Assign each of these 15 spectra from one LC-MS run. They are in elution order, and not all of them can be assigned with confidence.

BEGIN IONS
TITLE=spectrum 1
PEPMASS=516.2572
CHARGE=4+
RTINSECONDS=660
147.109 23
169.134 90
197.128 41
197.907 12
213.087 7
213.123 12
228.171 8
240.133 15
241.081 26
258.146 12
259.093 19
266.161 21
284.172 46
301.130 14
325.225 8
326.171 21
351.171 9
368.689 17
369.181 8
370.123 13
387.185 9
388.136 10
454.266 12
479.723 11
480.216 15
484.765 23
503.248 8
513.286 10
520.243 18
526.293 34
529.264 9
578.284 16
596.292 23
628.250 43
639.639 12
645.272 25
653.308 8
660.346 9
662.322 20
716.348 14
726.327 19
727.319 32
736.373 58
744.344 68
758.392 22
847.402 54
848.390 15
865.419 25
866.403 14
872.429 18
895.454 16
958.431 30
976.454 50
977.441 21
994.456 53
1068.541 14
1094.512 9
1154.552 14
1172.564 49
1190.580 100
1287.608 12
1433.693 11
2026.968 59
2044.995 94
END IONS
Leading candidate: KEEEEVKPVEEGH(+15.99)LEHK
Confidence in the match: leaning
What each peak is:
1190.580 → y10
169.134 → PV-CO internal
744.344 → b6
736.373 → y6
847.402 → y7-H2O
994.456 → y8
976.454 → y8-H2O
1172.564 → y10-H2O
284.172 → y2
628.250 → b5-NH3
197.128 → PV internal
526.293 → y4
727.319 → b6-NH3
241.081 → EE-H2O internal
865.419 → y7
645.272 → b5
326.171 → PVE internal
977.441 → y8-NH3
266.161 → y2-H2O
662.322 → y5-NH3
726.327 → b6-H2O
259.093 → EE internal
872.429 → b7
368.689 → y6²⁺
848.390 → y7-NH3
240.133 → b2-H2O
1068.541 → b9
716.348 → a6
370.123 → EEE-H2O internal
454.266 → EVKP internal
258.146 → b2
388.136 → EEE internal
387.185 → b3
325.225 → VKP internal
369.181 → b3-H2O
228.171 → VK internal

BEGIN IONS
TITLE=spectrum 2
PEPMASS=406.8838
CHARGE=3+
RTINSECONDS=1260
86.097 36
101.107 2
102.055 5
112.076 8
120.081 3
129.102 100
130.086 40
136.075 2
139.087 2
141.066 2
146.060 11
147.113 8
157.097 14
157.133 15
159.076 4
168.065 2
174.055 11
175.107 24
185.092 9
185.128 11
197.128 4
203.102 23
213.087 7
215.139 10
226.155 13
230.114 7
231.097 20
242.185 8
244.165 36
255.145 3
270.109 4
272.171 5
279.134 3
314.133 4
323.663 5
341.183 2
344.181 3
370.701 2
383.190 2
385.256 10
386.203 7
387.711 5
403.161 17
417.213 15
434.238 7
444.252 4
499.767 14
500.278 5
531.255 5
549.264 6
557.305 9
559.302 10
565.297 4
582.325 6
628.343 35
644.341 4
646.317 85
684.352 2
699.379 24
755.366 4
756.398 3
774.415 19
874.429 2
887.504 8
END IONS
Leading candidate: TTEIKPDW(+3.99)PK
Confidence in the match: fairly confident
Formula: C55H87N13O18; Mass error: +0.3 ppm; Share of listed intensity explained: 70%; Source protein: STI1 domain-containing protein (SMACR_01394, A0A8S8ZUE7)
What each peak is:
129.102 → y1-H2O
646.317 → y5
130.086 → y1-NH3
86.097 → imm L/I
244.165 → y2
175.107 → a2
203.102 → b2
231.097 → TE internal
774.415 → y6
403.161 → PDW(+3.99) internal
417.213 → y3-NH3
499.767 → y8-H2O²⁺
226.155 → y2-H2O
559.302 → y9²⁺
185.092 → b2-H2O
887.504 → y7
147.113 → y1
242.185 → IK internal
213.087 → PD internal
434.238 → y3
549.264 → y4
323.663 → y5²⁺
531.255 → y4-H2O
102.055 → imm E
387.711 → y6²⁺
444.252 → y7²⁺
314.133 → b3-H2O
344.181 → TEI internal
756.398 → y6-H2O
101.107 → imm K
341.183 → KPD internal

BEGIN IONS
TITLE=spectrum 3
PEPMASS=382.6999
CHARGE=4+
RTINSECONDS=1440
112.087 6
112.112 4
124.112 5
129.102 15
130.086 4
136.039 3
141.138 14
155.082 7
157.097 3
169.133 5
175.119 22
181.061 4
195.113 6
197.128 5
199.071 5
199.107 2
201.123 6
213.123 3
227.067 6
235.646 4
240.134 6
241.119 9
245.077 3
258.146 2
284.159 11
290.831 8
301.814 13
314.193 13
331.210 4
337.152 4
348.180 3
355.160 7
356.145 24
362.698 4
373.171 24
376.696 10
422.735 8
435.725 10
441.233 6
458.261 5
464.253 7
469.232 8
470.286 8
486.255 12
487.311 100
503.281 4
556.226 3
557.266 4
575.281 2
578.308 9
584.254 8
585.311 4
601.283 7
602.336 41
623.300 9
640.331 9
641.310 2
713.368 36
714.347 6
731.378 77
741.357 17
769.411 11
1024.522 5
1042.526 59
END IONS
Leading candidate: KEDLDT(-18.01)LEDGVRR
Confidence in the match: fairly confident
Formula: C63H106N20O24; Mass error: +1.1 ppm; Share of listed intensity explained: 76%; Source protein: NmrA-like domain-containing protein (SMACR_06926, A0A8S8ZX20)
What each peak is:
487.311 → y4
731.378 → y6
1042.526 → y9
602.336 → y5
713.368 → y6-H2O
356.145 → b3-NH3
373.171 → b3
175.119 → y1
129.102 → GV-CO internal
314.193 → y2-NH3
486.255 → b4
241.119 → b2-NH3
578.308 → y10²⁺
470.286 → y4-NH3
469.232 → b4-NH3
584.254 → b5-NH3
422.735 → y7²⁺
355.160 → b3-H2O
601.283 → b5
464.253 → y8²⁺
714.347 → y6-NH3
240.134 → b2-H2O
227.067 → ED-H2O internal
112.087 → imm R-NH3
199.071 → DT(-18.01) internal
458.261 → a4
1024.522 → y9-H2O
197.128 → T(-18.01)L internal
169.133 → T(-18.01)L-CO internal
181.061 → DT(-18.01)-H2O internal
585.311 → y5-NH3
235.646 → y4-NH3²⁺
348.180 → y9³⁺
157.097 → GV internal
245.077 → ED internal
258.146 → b2

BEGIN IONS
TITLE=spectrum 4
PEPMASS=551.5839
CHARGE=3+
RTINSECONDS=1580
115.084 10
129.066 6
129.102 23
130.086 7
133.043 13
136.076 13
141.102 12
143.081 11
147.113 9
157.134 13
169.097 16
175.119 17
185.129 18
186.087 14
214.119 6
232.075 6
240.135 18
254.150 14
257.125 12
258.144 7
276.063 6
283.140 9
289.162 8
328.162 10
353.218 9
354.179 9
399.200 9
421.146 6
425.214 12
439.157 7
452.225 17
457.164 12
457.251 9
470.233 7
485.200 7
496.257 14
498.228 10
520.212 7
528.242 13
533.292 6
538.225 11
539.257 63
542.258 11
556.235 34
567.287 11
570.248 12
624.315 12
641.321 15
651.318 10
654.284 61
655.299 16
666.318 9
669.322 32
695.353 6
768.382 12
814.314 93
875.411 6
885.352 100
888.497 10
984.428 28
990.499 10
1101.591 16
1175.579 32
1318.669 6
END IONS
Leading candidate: IAD(-18.01)GSSGVVAC(+57.02)DSYNR
Confidence in the match: tentative
Not ruled out: IADGS(-18.01)SGVVAC(+57.02)DSYNR [doubtful]; IADGSS(-18.01)GVVAC(+57.02)DSYNR [doubtful]
Source protein: beta-glucosidase (SMACR_02293, A0A8S8ZHS7)
What each peak is (first sequence):
885.352 → y7
814.314 → y6
539.257 → y4
654.284 → y5
669.322 → b8
984.428 → y8
185.129 → b2
452.225 → y3
175.119 → y1
641.321 → a8
254.150 → a3
133.043 → imm C(cam)
136.076 → imm Y
157.134 → a2
570.248 → b7
768.382 → b9
542.258 → a7
289.162 → y2
276.063 → C(+57.02)D internal
232.075 → AC(+57.02) internal

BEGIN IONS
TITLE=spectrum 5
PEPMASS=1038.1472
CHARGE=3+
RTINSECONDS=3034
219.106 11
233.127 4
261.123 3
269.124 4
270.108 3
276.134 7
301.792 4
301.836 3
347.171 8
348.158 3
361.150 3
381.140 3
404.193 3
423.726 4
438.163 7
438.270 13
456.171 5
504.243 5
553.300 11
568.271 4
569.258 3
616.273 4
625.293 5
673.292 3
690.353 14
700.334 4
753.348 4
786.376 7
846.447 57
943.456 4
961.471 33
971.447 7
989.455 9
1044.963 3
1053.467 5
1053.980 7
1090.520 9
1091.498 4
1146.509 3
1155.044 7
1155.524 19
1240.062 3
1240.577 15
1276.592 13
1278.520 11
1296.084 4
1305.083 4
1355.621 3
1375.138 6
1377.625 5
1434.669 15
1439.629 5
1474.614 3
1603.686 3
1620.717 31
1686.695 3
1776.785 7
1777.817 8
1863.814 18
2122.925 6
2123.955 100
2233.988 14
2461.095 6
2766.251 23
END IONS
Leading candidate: AFQGTEGLGQPYSGVGEGTWEN(+0.98)GVHDYKK
Confidence in the match: confident
Formula: C138H198N36O47; Mass error: -0.4 ppm; Share of listed intensity explained: 76%; Source protein: chitinase (SMACR_06074, A0A8S8ZG41)
What each peak is:
2123.955 → y19
846.447 → y7
961.471 → y8
1620.717 → y14
2766.251 → y26
1863.814 → y17
1434.669 → y12
690.353 → y5
2233.988 → y20-H2O
438.270 → y3
1276.592 → y10
553.300 → y4
989.455 → b10
1090.520 → y9
347.171 → b3
971.447 → b10-H2O
1053.980 → y19-NH3²⁺
1776.785 → y16
1155.044 → y21²⁺
786.376 → b8-H2O
276.134 → FQ internal
2461.095 → y23-H2O
1375.138 → y26-NH3²⁺
504.243 → PYSGV internal
1377.625 → y11
1053.467 → y19-H2O²⁺
616.273 → b6-H2O
423.726 → y7²⁺
233.127 → PY-CO internal
1296.084 → y24-NH3²⁺
943.456 → y8-H2O
673.292 → b7-H2O
1146.509 → y21-NH3²⁺
1240.062 → y23²⁺
1603.686 → y14-NH3
261.123 → PY internal
404.193 → b4

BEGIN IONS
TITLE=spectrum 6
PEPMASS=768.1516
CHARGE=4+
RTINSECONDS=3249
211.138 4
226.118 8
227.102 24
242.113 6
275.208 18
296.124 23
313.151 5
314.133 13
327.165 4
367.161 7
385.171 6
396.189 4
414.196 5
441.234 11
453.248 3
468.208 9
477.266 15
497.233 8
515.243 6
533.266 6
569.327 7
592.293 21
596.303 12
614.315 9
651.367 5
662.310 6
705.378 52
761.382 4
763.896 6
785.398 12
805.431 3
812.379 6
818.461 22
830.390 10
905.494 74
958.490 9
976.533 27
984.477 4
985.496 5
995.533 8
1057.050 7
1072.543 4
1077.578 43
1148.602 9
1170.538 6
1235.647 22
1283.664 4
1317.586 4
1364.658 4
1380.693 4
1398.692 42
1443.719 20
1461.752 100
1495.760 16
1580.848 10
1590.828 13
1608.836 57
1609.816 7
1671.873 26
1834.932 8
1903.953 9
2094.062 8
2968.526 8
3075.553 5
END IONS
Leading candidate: TPQSTVSEKPTLEPLPESATASILDSDKK
Confidence in the match: confident
Formula: C132H221N33O50; Mass error: +0.3 ppm; Share of listed intensity explained: 87%; Source protein: UDP-N-acetylglucosamine diphosphorylase (SMACR_12608, A0A8S9A7S6)
What each peak is:
1461.752 → y14
905.494 → y8
1608.836 → b15
705.378 → y6
1077.578 → y10
1398.692 → b13
976.533 → y9
1671.873 → y16
227.102 → EP internal
296.124 → PES-H2O internal
818.461 → y7
1235.647 → y12
592.293 → y5
1443.719 → y14-H2O
275.208 → y2
1495.760 → b14
477.266 → y4
1590.828 → b15-H2O
314.133 → PES internal
596.303 → b6-H2O
441.234 → PTLE internal
830.390 → b8
1580.848 → a15
958.490 → b9
1903.953 → b18-H2O
614.315 → b6
1148.602 → y11
1834.932 → b17
497.233 → b5-H2O
2968.526 → y28
2094.062 → b20
226.118 → PQ internal
812.379 → b8-H2O
385.171 → PESA internal
515.243 → b5
763.896 → prec-NH3⁴⁺
414.196 → b4
313.151 → PQS internal
651.367 → PTLEPL internal
1380.693 → b13-H2O
327.165 → b3
396.189 → b4-H2O
453.248 → y8²⁺

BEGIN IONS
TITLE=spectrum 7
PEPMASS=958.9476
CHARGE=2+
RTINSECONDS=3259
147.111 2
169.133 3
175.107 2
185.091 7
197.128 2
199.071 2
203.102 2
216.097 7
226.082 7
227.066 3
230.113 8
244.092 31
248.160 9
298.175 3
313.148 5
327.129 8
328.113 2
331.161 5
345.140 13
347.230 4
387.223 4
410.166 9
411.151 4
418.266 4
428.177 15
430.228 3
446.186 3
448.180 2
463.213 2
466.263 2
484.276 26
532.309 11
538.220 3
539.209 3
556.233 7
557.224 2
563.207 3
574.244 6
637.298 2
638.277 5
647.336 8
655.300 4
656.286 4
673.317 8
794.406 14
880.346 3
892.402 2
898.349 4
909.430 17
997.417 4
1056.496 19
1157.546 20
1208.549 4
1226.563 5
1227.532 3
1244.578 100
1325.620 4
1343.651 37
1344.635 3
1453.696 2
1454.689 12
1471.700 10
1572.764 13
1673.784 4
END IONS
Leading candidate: NETTQVSTFDFDNAVTK
Confidence in the match: confident
Formula: C82H125N21O32; Mass error: +0.4 ppm; Share of listed intensity explained: 83%; Source protein: Aminopeptidase (SMACR_00380, A0A8S8ZP02)
What each peak is:
1244.578 → y11
1343.651 → y12
244.092 → b2
1157.546 → y10
1056.496 → y9
909.430 → y8
428.177 → b4-H2O
794.406 → y7
1572.764 → y14
345.140 → b3
1454.689 → y13-NH3
532.309 → y5
1471.700 → y13
248.160 → y2
673.317 → b6
327.129 → b3-H2O
647.336 → y6
230.113 → TQ internal
216.097 → a2
226.082 → b2-H2O
556.233 → b5-H2O
185.091 → TT-H2O internal
574.244 → b5
331.161 → TTQ internal
1226.563 → y11-H2O
313.148 → TTQ-H2O internal
347.230 → y3
1673.784 → y15
418.266 → y4
656.286 → b6-NH3
655.300 → b6-H2O
1325.620 → y12-H2O
1227.532 → y11-NH3
446.186 → b4
227.066 → b2-NH3
430.228 → TTQV internal
557.224 → b5-NH3
203.102 → TT internal
328.113 → b3-NH3
1453.696 → y13-H2O
175.107 → TT-CO internal
892.402 → y8-NH3
147.111 → y1
448.180 → FDNA internal

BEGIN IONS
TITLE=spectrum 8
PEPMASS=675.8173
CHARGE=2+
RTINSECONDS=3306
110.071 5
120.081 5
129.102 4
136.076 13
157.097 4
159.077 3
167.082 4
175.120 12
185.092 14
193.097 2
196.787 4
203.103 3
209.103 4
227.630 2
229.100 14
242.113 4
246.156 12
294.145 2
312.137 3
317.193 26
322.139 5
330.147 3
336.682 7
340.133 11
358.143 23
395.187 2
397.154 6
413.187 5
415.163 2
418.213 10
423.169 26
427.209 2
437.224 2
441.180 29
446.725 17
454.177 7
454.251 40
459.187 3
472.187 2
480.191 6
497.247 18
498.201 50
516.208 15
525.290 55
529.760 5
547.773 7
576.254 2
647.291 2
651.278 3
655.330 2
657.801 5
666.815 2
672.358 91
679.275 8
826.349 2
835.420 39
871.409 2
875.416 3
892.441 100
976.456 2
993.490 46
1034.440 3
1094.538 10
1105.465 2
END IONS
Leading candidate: C(+39.99)LTTGYFAHAAR
Confidence in the match: leaning
What each peak is:
892.441 → y8
672.358 → y6
525.290 → y5
498.201 → b5-H2O
993.490 → y9
454.251 → y4
835.420 → y7
441.180 → b4-H2O
317.193 → y3
358.143 → b3
497.247 → y9²⁺
446.725 → y8²⁺
516.208 → b5
185.092 → TT-H2O internal
229.100 → a2
136.076 → imm Y
175.120 → y1
246.156 → y2
340.133 → b3-H2O
418.213 → y7²⁺
1094.538 → y10
679.275 → b6
547.773 → y10²⁺
336.682 → y6²⁺
120.081 → imm F
110.071 → imm H
322.139 → TGY internal
209.103 → AH internal
1034.440 → b9
203.103 → TT internal
330.147 → a3
875.416 → y8-NH3
651.278 → a6
459.187 → b4
159.077 → TG internal
666.815 → prec-H2O²⁺
976.456 → y9-NH3
437.224 → y4-NH3
427.209 → FAHA internal
655.330 → y6-NH3
826.349 → b7

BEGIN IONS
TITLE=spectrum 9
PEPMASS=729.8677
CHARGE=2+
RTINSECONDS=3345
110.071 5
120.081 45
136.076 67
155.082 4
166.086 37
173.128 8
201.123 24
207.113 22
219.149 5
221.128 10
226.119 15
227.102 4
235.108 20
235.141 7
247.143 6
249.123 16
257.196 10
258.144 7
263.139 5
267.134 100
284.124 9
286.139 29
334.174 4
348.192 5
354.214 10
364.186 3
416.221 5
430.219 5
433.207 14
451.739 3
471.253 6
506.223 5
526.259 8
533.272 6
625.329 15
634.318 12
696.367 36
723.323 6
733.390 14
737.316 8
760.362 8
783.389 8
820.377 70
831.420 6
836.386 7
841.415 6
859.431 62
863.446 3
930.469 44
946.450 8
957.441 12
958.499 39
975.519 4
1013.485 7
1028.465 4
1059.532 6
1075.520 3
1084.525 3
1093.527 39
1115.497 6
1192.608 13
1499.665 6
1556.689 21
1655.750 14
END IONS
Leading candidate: FSPQKGDVAYVTF
Confidence in the match: confident
Formula: C69H99N15O20; Mass error: +1.2 ppm; Share of listed intensity explained: 60%; Source protein: Pyrroloquinoline quinone-dependent pyranose dehydrogenase beta-propeller domain-containing protein (SMACR_09305, A0A8S8ZWW0)
What each peak is:
267.134 → y2
136.076 → imm Y
859.431 → b8
120.081 → imm F
930.469 → b9
1093.527 → b10
166.086 → y1
286.139 → DVA internal
201.123 → VT internal
207.113 → a2
235.108 → b2
249.123 → y2-H2O
226.119 → PQ internal
625.329 → PQKGDV internal
1192.608 → b11
354.214 → PQK internal
173.128 → VT-CO internal
760.362 → b7
526.259 → PQKGD internal
841.415 → b8-H2O
263.139 → YV internal
348.192 → y3-H2O
430.219 → b8²⁺
334.174 → VAY internal
1075.520 → b10-H2O
364.186 → YVT internal

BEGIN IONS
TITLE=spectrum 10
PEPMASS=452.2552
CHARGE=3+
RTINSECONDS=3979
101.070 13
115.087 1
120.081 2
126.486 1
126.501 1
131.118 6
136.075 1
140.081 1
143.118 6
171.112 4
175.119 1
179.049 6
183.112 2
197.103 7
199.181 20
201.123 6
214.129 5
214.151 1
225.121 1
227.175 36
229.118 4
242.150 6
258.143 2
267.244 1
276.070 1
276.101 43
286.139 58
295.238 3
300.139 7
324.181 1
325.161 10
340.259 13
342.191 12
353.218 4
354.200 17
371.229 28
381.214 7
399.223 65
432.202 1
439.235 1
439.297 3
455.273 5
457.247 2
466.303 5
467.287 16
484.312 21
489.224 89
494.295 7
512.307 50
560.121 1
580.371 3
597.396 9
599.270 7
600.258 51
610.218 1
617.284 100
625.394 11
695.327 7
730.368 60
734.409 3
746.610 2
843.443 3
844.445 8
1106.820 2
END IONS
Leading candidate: LGDILILQGRPC(+57.02)
Confidence in the match: confident
Formula: C59H103N17O17S; Mass error: -0.1 ppm; Share of listed intensity explained: 85%; Source protein: Translation elongation factor IF5A C-terminal domain-containing protein (SMACR_01601, A0A8S8ZZ67)
What each peak is:
617.284 → y5
489.224 → y4
399.223 → b4
730.368 → y6
286.139 → b3
600.258 → y5-NH3
512.307 → b5
276.101 → y2
227.175 → IL internal
371.229 → a4
484.312 → a5
199.181 → IL-CO internal
101.070 → imm Q
340.259 → ILI internal
342.191 → QGR internal
625.394 → b6
597.396 → a6
494.295 → b5-H2O
381.214 → b4-H2O
201.123 → DI-CO internal
242.150 → LQ internal
179.049 → y1
143.118 → a2
214.129 → GR internal
455.273 → LQGR internal
229.118 → DI internal
171.112 → b2
843.443 → y7
258.143 → a3
432.202 → y3

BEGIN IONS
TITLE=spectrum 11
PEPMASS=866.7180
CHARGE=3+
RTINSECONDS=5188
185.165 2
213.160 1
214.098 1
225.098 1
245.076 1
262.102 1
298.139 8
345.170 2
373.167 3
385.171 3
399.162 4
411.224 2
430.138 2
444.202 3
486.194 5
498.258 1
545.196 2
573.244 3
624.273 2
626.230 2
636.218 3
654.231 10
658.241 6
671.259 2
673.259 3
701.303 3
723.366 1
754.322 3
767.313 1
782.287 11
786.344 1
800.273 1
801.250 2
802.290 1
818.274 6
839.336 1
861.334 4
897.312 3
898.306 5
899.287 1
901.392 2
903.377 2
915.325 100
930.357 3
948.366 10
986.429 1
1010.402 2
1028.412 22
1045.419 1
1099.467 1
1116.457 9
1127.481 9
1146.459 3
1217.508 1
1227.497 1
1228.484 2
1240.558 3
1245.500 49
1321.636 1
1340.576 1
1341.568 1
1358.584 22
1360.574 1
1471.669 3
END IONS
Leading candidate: YTWFPKPEAEAMDEFMSTMER at M+2
Confidence in the match: tentative
Not ruled out: QAKAEHAHSM(+15.99)SDAGSDNASFVEHR [doubtful]
What each peak is (first sequence):
573.244 → y9²⁺
754.322 → y6
901.392 → y7

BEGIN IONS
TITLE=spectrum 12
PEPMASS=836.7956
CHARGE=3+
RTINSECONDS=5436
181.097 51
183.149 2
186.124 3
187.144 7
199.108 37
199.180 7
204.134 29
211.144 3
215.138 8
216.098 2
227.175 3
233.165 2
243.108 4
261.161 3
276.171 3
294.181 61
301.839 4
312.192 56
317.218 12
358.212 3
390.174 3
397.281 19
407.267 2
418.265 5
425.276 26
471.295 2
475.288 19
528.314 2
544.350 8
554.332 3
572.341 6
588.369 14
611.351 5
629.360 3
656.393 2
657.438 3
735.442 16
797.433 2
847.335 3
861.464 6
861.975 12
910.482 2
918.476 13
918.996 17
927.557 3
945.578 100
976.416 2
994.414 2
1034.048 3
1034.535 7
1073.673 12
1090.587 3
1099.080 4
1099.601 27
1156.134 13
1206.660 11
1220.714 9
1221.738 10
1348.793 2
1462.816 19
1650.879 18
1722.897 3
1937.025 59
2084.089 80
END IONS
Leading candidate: PTLLFTNAGMNQFKPIFLGTIGK
Confidence in the match: confident
Formula: C118H186N28O30S; Mass error: +1.6 ppm; Share of listed intensity explained: 84%; Source protein: Alanine--tRNA ligase (ALA1, A0A8S8ZG11)
What each peak is:
945.578 → y9
2084.089 → y19
294.181 → b3-H2O
1937.025 → y18
312.192 → b3
181.097 → b2-H2O
199.108 → b2
204.134 → y2
425.276 → b4
475.288 → y5
397.281 → a4
1462.816 → y13
1650.879 → y15
735.442 → y7
588.369 → y6
1073.673 → y10
317.218 → y3
215.138 → TL internal
544.350 → a5
187.144 → TL-CO internal
199.180 → LL-CO internal
572.341 → b5
861.464 → y16²⁺
418.265 → y4
1099.080 → y20²⁺
243.108 → NQ internal
1034.048 → y19-NH3²⁺
358.212 → PIF internal
927.557 → y9-H2O
186.124 → y2-H2O
261.161 → LF internal
227.175 → LL internal
1090.587 → y20-NH3²⁺
276.171 → FK internal
629.360 → PIFLGT internal
390.174 → NQF internal
554.332 → b5-H2O
211.144 → PI internal
233.165 → LF-CO internal
471.295 → PIFL internal
528.314 → PIFLG internal
183.149 → PI-CO internal
1348.793 → y12
216.098 → TN internal
797.433 → y14²⁺
407.267 → b4-H2O

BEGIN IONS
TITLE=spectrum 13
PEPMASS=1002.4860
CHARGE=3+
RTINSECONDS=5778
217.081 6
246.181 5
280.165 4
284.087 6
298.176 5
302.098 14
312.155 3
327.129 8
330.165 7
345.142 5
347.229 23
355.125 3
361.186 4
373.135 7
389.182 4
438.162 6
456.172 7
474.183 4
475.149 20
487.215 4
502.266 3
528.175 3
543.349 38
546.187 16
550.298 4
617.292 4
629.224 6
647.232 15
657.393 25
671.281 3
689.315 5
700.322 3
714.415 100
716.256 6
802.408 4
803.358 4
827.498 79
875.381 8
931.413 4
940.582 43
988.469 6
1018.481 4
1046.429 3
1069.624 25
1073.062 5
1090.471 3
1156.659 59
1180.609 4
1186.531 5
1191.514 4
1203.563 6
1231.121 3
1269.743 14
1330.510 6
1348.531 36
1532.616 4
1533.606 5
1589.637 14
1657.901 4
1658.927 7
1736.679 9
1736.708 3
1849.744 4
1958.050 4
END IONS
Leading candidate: (+43.01)-MENGATSQGEGKDPSGFLSEIIGNPVTVK
Confidence in the match: tentative
What each peak is:
714.415 → y7
827.498 → y8
1156.659 → y11
940.582 → y9
543.349 → y5
1348.531 → b13
657.393 → y6
1069.624 → y10
347.229 → y3
1589.637 → b16
1269.743 → y12
330.165 → LSE internal
217.081 → SE internal
246.181 → y2
298.176 → PVT internal
1533.606 → b15+i
1657.901 → y16
280.165 → PVT-H2O internal
1532.616 → b15
1958.050 → y19
389.182 → PSGF internal
1736.708 → b17
312.155 → LSE-H2O internal
502.266 → PSGFL internal

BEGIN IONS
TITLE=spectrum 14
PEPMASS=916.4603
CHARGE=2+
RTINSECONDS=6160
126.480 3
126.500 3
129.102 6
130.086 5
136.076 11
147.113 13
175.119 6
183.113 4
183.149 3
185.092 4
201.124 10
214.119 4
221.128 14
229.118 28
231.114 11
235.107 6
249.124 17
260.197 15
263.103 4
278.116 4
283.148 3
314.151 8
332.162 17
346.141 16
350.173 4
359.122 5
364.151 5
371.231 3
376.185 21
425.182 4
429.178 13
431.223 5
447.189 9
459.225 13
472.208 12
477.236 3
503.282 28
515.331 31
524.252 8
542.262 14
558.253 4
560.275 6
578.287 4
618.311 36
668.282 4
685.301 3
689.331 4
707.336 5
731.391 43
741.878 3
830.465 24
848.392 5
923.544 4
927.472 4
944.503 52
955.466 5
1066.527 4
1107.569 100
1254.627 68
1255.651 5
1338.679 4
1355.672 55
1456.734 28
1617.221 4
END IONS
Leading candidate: LDFTTFYNVIN(+0.98)NELK
Confidence in the match: confident
Formula: C85H126N18O27; Mass error: +1.1 ppm; Share of listed intensity explained: 83%; Source protein: aldehyde dehydrogenase (NAD(+)) (SMACR_07270, A0A8S8ZUA3)
What each peak is:
1107.569 → y9
1254.627 → y10
1355.672 → y11
944.503 → y8
731.391 → y6
618.311 → y5
503.282 → y4
229.118 → b2
1456.734 → y12
830.465 → y7
376.185 → b3
249.124 → FT internal
332.162 → FTT-H2O internal
346.141 → DFT-H2O internal
260.197 → y2
221.128 → FT-CO internal
147.113 → y1
459.225 → b4-H2O
472.208 → IN(+0.98)NE internal
136.076 → imm Y
231.114 → FT-H2O internal
201.124 → a2
524.252 → FYNV internal
129.102 → y1-H2O
235.107 → DF-CO internal
560.275 → b5-H2O
130.086 → y1-NH3
707.336 → b6-H2O
364.151 → DFT internal
359.122 → N(+0.98)NE internal
1338.679 → y11-NH3
425.182 → FYN internal
927.472 → y8-NH3
578.287 → b5
263.103 → DF internal
278.116 → YN internal
350.173 → FTT internal
214.119 → NV internal
477.236 → b4
371.231 → y3-H2O

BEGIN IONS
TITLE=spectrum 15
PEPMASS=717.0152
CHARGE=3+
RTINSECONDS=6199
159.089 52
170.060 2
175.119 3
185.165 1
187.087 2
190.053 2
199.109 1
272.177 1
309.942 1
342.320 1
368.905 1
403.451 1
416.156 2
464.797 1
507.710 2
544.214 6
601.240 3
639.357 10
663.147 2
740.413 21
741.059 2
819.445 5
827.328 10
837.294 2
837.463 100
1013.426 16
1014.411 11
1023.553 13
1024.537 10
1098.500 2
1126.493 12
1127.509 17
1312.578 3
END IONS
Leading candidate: N(+0.98)YHQGPEWLWPTGFFLR
Confidence in the match: fairly confident
Formula: C105H137N25O25; Mass error: +0.9 ppm; Share of listed intensity explained: 81%; Source protein: Glycogen debranching enzyme (SMACR_01428, A0A8S8ZXT7)
What each peak is:
837.463 → y7
159.089 → imm W
740.413 → y6
1013.426 → b8
1023.553 → y8
1126.493 → b9
639.357 → y5
827.328 → b7
544.214 → b4
819.445 → y7-H2O
175.119 → y1
1312.578 → b10
601.240 → b5
416.156 → b3
1098.500 → a9
199.109 → PT internal

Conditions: The sample material stems from Sordaria macrospora. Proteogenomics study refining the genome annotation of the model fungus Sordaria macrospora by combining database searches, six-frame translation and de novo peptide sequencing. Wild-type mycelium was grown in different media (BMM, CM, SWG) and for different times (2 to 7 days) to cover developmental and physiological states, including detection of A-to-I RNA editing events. Sample conditions: strain: R19027 (wild type); genotype: wild type; genome: PRJNA391581; material: mycelium; time: 7 days; medium: BMM liquid medium; method: trypsin digestion, pH 8. Cleaved with trypsin.